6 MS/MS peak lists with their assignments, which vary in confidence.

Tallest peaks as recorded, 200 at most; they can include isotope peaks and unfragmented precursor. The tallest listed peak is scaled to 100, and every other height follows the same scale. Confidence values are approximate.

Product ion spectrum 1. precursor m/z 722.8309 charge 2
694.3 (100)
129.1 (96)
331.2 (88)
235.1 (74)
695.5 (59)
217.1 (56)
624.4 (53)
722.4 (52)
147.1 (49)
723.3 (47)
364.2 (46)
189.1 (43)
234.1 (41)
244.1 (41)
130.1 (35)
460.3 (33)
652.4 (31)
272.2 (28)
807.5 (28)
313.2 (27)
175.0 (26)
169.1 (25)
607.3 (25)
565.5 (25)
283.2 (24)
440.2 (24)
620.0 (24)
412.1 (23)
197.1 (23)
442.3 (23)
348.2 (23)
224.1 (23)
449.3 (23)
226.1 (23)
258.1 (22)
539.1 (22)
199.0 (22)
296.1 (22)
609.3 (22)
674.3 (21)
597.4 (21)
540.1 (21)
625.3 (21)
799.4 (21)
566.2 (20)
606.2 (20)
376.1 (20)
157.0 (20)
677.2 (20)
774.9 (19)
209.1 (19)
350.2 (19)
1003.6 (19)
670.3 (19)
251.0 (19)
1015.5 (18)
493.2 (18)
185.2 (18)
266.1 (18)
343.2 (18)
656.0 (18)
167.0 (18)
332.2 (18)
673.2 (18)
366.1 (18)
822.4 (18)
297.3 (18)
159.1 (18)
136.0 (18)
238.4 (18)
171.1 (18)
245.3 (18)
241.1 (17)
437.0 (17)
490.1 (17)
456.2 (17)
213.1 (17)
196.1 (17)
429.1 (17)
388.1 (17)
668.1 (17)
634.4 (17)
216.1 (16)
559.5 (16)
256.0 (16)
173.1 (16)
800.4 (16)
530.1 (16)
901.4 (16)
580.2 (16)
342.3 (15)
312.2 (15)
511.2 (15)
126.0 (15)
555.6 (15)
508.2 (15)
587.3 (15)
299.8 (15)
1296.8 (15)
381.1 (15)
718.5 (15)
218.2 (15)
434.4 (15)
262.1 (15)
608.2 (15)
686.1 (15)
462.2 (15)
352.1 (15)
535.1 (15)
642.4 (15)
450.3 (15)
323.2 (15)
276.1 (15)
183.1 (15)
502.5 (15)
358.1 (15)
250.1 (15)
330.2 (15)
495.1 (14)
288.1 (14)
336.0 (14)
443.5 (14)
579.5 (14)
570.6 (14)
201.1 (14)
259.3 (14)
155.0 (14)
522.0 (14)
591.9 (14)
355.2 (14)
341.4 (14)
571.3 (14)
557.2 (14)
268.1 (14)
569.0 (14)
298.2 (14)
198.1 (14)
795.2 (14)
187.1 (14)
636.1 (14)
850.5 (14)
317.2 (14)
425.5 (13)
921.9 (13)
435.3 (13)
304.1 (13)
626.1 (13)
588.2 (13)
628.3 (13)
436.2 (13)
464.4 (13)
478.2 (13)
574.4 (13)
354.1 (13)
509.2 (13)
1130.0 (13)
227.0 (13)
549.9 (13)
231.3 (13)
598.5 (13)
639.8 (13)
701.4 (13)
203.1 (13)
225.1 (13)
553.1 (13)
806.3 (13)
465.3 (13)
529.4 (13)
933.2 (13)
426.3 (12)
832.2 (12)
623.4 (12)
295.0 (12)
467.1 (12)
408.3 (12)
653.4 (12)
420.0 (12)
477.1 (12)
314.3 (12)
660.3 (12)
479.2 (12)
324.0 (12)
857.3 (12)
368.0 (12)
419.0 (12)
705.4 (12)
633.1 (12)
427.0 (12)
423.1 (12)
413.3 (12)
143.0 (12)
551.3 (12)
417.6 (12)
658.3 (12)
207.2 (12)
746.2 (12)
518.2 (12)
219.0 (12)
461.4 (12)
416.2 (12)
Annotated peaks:
m/z 147.1: y1
m/z 234.1: y2
m/z 331.2: y3
m/z 460.3: y4
m/z 597.4: y5
m/z 694.3: y6
m/z 807.5: y7
m/z 1003.6: y9
m/z 217.1: b2
m/z 129.1: y1-H2O
m/z 343.2: b4-H3PO4
m/z 423.1: b4-H2O
m/z 440.2: b5-H3PO4
m/z 652.4: b7-H3PO4
m/z 1015.5: b10-H3PO4
m/z 189.1: a2
m/z 461.4: y4 13C
m/z 653.4: b7-H3PO4 13C
m/z 695.5: y6 13C
Suggested sequence: SEGS[Phospho]PVLPHEPSK at M+1
Reliability: 0.95
Other contenders: none
Chemical formula: C59H95N16O24P | Cleavages seen: 9 of 12 | From protein: Traf2 and NCK-interacting protein kinase (Tnik, P83510) | Taxon: Mus musculus | Order not shown by the fragments: S1-E2, G3-S4, P5-V6

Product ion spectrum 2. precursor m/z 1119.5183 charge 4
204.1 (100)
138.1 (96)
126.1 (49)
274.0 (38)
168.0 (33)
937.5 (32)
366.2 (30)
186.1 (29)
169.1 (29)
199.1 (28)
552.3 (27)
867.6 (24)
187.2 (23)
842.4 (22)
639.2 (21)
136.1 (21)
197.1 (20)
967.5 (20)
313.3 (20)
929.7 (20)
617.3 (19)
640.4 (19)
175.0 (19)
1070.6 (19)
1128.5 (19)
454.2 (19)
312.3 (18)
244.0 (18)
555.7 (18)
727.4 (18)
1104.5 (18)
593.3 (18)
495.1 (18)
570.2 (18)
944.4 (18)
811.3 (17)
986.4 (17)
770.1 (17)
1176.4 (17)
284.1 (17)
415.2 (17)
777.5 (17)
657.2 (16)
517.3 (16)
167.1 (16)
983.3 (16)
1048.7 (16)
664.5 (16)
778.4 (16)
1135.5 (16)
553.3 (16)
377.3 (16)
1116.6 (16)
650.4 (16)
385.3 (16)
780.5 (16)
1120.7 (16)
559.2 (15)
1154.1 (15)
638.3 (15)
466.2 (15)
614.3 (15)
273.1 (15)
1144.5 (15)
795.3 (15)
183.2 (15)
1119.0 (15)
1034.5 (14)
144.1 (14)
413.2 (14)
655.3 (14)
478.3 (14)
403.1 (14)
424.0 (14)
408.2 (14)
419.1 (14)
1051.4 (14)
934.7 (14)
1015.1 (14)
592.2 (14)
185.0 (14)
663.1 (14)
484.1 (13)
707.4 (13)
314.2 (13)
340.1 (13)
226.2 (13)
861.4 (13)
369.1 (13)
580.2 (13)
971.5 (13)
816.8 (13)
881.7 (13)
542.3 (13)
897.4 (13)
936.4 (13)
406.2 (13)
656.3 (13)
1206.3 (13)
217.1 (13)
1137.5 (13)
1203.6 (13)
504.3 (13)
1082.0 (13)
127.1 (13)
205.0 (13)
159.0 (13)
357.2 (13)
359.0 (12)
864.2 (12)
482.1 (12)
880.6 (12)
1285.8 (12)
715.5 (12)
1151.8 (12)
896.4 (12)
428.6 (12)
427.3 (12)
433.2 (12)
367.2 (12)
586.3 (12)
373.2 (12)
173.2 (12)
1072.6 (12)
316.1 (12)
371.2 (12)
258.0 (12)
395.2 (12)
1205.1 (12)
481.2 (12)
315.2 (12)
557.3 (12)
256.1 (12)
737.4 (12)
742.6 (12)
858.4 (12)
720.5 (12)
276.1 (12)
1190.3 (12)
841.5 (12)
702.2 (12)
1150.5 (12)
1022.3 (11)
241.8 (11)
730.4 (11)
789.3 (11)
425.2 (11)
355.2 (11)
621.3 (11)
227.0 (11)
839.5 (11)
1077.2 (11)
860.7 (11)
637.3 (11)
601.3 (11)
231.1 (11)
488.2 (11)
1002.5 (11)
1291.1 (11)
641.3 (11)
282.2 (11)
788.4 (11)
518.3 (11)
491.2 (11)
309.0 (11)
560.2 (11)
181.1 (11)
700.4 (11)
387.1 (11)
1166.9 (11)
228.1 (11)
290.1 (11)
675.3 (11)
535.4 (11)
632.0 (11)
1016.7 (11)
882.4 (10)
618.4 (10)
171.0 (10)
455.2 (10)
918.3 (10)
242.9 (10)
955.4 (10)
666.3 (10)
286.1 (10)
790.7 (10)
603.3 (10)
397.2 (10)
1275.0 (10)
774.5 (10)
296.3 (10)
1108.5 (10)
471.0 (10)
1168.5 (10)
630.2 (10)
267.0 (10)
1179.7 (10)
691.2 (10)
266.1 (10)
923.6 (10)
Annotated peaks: none made
Suggested sequence: unidentified

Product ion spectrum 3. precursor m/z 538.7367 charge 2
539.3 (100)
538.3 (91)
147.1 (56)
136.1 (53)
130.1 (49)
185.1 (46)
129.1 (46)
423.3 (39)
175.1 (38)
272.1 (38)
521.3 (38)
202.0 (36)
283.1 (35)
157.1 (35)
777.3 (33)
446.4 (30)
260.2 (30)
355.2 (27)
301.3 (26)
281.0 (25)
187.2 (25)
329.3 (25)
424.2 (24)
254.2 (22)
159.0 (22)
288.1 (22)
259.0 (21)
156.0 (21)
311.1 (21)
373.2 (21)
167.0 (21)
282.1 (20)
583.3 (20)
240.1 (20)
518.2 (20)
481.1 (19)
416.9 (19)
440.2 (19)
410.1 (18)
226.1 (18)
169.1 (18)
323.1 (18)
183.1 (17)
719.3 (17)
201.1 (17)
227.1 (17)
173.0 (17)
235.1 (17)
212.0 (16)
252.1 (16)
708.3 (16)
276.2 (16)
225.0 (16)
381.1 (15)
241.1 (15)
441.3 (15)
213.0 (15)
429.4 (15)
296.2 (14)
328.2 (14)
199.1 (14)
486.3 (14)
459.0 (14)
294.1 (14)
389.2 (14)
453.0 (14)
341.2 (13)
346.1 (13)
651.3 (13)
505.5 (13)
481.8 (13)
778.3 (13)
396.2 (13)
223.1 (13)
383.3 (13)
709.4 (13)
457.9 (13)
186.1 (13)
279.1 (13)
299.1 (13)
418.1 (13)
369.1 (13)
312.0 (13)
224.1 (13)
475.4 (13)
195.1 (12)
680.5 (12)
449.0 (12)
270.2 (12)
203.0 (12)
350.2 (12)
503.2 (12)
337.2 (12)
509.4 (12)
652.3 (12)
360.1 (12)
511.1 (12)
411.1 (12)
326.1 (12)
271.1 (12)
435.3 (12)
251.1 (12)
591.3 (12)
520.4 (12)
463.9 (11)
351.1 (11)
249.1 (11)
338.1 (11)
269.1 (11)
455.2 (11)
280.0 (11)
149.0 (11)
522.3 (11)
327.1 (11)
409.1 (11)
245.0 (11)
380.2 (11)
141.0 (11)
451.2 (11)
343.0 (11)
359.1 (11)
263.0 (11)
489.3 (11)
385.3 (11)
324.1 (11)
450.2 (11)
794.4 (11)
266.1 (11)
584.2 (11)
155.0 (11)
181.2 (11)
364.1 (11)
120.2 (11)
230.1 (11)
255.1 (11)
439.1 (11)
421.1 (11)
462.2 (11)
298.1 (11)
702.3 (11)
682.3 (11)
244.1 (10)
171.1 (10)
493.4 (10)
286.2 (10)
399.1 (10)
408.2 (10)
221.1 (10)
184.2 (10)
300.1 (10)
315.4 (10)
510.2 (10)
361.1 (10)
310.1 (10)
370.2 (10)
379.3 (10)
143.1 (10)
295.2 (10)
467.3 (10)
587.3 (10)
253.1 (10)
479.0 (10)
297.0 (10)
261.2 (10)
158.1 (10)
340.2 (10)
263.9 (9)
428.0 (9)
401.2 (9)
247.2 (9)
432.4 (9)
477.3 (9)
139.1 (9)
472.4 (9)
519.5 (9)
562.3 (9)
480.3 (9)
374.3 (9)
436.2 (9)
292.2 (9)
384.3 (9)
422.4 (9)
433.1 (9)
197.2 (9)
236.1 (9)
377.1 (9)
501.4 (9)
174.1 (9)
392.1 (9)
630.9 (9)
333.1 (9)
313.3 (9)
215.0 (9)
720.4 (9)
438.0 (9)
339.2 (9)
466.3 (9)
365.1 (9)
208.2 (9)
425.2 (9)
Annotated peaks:
m/z 147.1: y1
m/z 260.2: y2
m/z 423.3: y3
m/z 651.3: y5
m/z 202.0: b2
m/z 369.1: b3
m/z 129.1: y1-H2O
m/z 777.3: y7-H3PO4
m/z 719.3: b7-H3PO4
m/z 136.1: Y immonium
m/z 720.4: b7-H3PO4 13C
m/z 778.3: y7-H3PO4 13C
Suggested sequence: SNS[Phospho]GLDYIK
Reliability: 0.90
Other contenders: S[Phospho]NSGLDYIK (prob. 0.10)
The doubt is over which residue is modified.
Chemical formula: C43H70N11O19P | Cleavages seen: 6 of 8 | From protein: Histamine H1 receptor (Hrh1, P70174) | Taxon: Mus musculus | Order not shown by the fragments: S1-N2, L5-D6

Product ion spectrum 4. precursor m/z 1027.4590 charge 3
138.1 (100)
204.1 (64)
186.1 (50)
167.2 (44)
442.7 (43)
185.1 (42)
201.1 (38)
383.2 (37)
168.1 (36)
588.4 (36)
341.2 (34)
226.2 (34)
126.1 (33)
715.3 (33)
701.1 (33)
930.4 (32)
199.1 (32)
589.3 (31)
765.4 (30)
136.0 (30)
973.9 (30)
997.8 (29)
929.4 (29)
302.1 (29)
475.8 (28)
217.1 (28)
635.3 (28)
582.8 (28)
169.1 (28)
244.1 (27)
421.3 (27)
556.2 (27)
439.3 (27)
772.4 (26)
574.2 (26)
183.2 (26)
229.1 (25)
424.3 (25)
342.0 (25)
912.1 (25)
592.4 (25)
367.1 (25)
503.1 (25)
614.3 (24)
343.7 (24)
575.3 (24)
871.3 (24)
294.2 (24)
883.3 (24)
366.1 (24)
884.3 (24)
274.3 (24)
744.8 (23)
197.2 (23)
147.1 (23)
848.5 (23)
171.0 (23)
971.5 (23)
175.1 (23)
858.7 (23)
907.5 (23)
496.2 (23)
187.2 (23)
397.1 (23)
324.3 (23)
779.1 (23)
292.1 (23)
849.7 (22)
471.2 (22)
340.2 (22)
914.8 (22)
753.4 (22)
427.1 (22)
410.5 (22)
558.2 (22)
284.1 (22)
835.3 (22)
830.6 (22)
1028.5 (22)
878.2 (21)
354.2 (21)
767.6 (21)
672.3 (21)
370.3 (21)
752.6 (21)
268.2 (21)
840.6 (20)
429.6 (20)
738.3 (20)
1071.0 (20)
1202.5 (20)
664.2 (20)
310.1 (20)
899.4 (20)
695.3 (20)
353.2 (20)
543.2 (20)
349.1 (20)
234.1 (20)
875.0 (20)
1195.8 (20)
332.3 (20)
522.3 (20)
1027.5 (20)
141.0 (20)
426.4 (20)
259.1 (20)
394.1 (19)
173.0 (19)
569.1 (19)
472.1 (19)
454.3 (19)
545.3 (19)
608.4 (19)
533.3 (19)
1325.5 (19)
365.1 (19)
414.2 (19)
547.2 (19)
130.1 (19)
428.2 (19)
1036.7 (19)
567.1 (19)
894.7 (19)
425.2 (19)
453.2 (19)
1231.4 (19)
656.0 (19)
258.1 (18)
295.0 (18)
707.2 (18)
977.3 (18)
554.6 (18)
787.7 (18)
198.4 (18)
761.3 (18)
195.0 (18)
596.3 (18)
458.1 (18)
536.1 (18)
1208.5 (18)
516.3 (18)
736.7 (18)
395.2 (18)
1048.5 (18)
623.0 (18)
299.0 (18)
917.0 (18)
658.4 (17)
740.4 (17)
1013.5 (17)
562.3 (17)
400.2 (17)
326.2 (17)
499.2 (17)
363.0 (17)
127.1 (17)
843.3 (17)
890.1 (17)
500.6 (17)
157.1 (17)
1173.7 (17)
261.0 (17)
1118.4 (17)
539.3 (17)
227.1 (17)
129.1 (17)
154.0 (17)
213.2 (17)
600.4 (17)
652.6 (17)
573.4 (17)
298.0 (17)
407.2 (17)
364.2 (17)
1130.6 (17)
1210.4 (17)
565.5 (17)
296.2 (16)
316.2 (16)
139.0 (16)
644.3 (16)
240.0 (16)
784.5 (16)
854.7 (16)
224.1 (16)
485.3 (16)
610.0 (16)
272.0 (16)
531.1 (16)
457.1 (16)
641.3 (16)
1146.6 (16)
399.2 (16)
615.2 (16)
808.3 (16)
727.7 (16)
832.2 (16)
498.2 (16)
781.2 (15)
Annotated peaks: none made
Suggested sequence: unidentified

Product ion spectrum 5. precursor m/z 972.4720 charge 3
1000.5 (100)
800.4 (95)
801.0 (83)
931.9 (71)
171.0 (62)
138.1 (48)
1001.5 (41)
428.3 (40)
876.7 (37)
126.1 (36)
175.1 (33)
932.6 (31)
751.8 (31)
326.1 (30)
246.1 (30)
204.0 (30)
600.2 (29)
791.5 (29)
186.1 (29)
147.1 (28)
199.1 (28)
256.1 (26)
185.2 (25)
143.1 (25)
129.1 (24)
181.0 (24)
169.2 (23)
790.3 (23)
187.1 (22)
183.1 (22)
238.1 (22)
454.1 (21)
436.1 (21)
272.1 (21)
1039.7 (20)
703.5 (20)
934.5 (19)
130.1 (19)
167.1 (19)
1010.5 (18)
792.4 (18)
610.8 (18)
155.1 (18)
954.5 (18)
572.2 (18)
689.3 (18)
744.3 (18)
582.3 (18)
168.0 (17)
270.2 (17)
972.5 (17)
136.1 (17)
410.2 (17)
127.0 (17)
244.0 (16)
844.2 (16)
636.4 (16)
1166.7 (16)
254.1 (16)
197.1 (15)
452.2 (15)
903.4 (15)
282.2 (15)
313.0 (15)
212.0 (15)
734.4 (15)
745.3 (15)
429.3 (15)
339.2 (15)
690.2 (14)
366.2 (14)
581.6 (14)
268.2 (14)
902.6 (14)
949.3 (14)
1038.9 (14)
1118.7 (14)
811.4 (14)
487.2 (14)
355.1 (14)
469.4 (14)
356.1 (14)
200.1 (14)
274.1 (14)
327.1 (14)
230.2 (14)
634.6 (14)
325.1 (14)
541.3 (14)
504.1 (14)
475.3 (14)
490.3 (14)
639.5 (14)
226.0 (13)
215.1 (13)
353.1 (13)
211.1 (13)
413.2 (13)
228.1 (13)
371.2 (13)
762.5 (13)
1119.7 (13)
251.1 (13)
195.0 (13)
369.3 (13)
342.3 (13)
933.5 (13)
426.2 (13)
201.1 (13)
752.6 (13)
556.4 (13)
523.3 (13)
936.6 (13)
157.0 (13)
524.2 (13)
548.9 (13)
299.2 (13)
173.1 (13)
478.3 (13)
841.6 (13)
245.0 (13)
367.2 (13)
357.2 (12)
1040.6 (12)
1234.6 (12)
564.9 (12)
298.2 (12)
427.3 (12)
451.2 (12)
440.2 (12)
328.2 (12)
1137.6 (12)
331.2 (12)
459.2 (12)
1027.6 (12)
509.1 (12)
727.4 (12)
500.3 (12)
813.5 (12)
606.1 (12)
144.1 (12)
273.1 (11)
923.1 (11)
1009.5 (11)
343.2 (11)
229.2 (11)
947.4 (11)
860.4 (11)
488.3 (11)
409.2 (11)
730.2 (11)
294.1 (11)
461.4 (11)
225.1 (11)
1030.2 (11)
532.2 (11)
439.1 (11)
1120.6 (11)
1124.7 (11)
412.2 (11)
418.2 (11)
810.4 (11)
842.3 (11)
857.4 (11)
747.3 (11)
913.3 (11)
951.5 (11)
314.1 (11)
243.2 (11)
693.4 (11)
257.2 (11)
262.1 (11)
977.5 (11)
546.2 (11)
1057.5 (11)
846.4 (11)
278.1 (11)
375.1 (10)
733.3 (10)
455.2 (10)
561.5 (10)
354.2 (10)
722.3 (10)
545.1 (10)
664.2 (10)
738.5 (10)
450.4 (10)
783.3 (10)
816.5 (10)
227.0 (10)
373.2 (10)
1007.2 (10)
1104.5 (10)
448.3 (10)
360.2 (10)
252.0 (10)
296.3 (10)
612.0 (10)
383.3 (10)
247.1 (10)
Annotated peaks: none made
Suggested sequence: no peptide assigned

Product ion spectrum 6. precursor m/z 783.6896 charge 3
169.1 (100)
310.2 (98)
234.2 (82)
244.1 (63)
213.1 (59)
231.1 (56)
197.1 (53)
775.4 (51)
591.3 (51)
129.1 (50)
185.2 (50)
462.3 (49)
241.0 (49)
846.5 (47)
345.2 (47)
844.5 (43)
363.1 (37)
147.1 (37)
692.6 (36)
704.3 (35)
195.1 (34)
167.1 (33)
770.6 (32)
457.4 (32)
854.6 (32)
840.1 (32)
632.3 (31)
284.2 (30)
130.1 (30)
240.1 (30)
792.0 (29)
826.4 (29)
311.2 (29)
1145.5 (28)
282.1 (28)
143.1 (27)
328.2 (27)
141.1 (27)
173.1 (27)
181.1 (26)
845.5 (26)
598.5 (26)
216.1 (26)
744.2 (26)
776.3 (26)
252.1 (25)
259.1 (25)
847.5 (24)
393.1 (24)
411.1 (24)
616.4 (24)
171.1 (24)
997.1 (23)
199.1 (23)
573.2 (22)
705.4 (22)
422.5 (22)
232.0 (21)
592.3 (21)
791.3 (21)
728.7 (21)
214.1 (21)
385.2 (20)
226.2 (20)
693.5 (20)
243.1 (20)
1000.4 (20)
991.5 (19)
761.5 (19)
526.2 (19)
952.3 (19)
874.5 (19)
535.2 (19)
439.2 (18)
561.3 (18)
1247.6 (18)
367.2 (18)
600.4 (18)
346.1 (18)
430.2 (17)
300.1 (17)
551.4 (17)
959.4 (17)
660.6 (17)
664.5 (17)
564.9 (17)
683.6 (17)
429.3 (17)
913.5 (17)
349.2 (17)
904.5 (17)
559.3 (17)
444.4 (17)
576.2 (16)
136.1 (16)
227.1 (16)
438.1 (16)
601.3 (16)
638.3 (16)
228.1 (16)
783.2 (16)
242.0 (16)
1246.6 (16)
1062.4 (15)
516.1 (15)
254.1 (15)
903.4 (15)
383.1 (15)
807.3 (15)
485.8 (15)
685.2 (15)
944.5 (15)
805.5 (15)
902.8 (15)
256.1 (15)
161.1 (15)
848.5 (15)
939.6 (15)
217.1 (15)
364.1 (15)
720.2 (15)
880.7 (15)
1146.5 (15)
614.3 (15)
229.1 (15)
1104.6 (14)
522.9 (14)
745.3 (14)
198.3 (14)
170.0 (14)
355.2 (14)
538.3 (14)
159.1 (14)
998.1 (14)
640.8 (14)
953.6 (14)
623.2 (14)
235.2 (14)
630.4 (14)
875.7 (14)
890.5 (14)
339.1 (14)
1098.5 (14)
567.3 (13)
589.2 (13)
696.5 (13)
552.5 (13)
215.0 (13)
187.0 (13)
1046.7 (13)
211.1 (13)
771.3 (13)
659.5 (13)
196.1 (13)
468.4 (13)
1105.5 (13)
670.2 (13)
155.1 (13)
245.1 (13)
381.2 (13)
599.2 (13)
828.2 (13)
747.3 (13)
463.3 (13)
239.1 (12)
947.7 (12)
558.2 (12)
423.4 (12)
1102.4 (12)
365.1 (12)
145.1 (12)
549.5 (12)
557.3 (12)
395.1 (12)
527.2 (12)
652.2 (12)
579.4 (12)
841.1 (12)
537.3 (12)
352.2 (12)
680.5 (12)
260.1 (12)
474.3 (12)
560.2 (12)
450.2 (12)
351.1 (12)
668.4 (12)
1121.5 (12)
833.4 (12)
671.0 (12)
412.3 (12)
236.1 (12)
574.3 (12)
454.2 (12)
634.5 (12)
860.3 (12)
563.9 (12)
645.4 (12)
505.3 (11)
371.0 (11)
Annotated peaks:
m/z 147.1: y1
m/z 234.2: y2
m/z 363.1: y3
m/z 462.3: y4
m/z 591.3: y5
m/z 704.3: y6
m/z 775.4: y7
m/z 846.5: y8
m/z 959.4: y9
m/z 1145.5: y11
m/z 1246.6: y12
m/z 692.6: y13++
m/z 259.1: b2
m/z 944.5: b18++
m/z 129.1: y1-H2O
m/z 241.0: b2-H2O
m/z 670.2: b7-H3PO4
m/z 231.1: a2
m/z 463.3: y4 13C
m/z 592.3: y5 13C
m/z 776.3: y7 13C
m/z 847.5: y8 13C
m/z 1146.5: y11 13C
Suggested sequence: EESTGPS[Phospho]PTHTGELAAIEVESK
Reliability: 0.90
Other contenders: none
Chemical formula: C95H154N25O42P | Cleavages seen: 13 of 21 | From protein: Sorting nexin-15 (Snx15, Q91WE1) | Taxon: Mus musculus | Order not shown by the fragments: S3-T9, G12-E13

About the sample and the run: The sample was prepared from Mus musculus. Spectra were acquired on Orbitrap Fusion Lumos. Fragments were measured at unit resolution, so match them within 0.5 m/z.